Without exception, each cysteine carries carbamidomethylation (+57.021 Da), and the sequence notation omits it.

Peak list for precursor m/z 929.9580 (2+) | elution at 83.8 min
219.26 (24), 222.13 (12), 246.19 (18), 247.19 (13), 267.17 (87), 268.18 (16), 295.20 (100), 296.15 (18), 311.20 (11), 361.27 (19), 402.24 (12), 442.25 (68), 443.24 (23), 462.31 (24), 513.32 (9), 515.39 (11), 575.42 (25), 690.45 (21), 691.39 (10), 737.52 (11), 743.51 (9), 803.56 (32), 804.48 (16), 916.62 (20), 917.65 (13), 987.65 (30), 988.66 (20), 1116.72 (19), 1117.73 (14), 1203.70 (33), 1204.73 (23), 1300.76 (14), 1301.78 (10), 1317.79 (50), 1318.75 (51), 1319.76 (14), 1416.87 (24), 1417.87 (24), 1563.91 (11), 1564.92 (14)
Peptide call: MYFVN(+0.98)SEAILDITDVK
Probability correct: 85%
Molecular formula: C84H131N17O28S | Matched intensity: 76% | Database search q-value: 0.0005 | Source protein: Titin (TTN, Q8WZ42) | Organism: Homo sapiens | Observed mass: 1857.901 Da | Residues the ladder does not order: M1-Y2, V15-K16
Identified fragments: 246.19 [y2]; 267.17 [a2]; 295.20 [b2]; 361.27 [y3]; 442.25 [b3]; 443.24 [b3 isotope]; 462.31 [y4]; 513.32 [a4]; 575.42 [y5]; 690.45 [y6]; 691.39 [y6 isotope]; 743.51 [b6]; 803.56 [y7]; 804.48 [y7 isotope]; 916.62 [y8]; 917.65 [y8 isotope]; 987.65 [y9]; 988.66 [y9 isotope]; 1116.72 [y10]; 1117.73 [y10 isotope]; 1203.70 [y11]; 1204.73 [y11 isotope]; 1300.76 [y12-H2O]; 1301.78 [y12-H2O isotope]; 1318.75 [y12]; 1319.76 [y12 isotope]; 1564.92 [y14]

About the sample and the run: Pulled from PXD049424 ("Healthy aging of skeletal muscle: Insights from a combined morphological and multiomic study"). The specimen is from Homo sapiens. Sample conditions: material: skeletal muscle biopsy; clinical group: healthy (no neuromuscular disorder); extract: whole tissue protein lysate, tryptic digest. The protein sample was treated with trypsin for digestion. Run on Orbitrap Fusion Lumos, fragmented with HCD. The fragment scans are low resolution (about ±0.5 m/z).